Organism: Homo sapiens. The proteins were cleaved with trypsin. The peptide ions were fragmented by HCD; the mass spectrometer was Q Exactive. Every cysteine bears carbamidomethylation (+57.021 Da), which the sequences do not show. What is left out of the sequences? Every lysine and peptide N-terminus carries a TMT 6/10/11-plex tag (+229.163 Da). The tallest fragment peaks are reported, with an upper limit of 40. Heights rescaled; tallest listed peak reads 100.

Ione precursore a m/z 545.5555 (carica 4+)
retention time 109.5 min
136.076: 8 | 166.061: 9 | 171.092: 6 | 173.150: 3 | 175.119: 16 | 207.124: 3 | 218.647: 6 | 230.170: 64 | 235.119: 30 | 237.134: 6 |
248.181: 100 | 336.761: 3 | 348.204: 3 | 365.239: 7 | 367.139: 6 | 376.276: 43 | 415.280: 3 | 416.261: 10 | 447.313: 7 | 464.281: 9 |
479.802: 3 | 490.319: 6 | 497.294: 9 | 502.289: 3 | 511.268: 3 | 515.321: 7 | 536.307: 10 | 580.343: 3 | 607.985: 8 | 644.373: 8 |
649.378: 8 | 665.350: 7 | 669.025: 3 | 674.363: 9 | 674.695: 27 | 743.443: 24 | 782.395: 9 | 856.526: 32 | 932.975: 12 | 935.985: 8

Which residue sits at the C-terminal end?
It is lysine (K).

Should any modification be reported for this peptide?
No modifications to list.

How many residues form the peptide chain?
It has 12 residues.

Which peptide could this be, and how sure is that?
KIEEAEREAECK
Confidence: very strong, 99%

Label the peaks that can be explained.
376.276 is y1, 536.307 is y2, 665.350 is y3, 511.268 is y6++, 415.280 is b3++, 479.802 is b4++, 515.321 is b5++, 649.378 is b7-NH3++, 230.170 is whole tag

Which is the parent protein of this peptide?
Ubiquitin-associated protein 1 (UBAP1, Q9NZ09), residues 71 to 82.

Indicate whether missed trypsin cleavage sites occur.
Yes: after K1 and R7 (2 in all).